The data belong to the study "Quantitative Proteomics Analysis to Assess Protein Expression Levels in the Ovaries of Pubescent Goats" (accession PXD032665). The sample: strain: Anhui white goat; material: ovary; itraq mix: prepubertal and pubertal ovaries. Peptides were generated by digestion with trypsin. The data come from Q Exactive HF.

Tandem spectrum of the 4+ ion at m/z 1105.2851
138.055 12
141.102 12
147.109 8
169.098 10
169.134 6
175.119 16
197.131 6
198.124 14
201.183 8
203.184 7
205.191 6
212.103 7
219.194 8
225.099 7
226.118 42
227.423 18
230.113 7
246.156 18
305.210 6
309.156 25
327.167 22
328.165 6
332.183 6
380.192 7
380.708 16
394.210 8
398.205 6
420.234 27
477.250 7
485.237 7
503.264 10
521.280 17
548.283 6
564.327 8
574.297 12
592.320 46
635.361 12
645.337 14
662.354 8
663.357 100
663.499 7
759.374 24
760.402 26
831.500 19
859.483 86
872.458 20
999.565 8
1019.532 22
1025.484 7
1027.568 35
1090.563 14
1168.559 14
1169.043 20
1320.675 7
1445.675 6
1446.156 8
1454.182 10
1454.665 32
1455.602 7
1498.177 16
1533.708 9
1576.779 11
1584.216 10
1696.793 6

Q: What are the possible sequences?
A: [iTRAQ8plex]-DTAAPVPAPQTASPTEEDRMPPYDEQTQAFINAAQEAR
ID confidence: 99%

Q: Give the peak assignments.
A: 663.357 -> b4+; 859.483 -> b6+; 592.320 -> b3+; 226.118 -> int PQ; 1027.568 -> b8+; 420.234 -> b1+; 760.402 -> b5+; 309.156 -> int PQT-H2O; 759.374 -> y7+; 327.167 -> int PQT; 1019.532 -> y9+; 872.458 -> y8+; 246.156 -> y2+; 521.280 -> b2+; 175.119 -> y1+; 645.337 -> y6+; 1090.563 -> y10+; 1168.559 -> y20++; 198.124 -> int PQ-CO; 141.102 -> int AP-CO; 574.297 -> y5+; 1576.779 -> y14+; 1454.182 -> y25++; 503.264 -> y4+; 169.098 -> int AP; 564.327 -> a3+; 394.210 -> int PAPQ; 380.192 -> y7++; 212.103 -> int QT-H2O; 230.113 -> int QT; 485.237 -> y4-H2O+; 169.134 -> int PV-CO; 197.131 -> int PV; 398.205 -> int APQT; 1445.675 -> y25-NH3++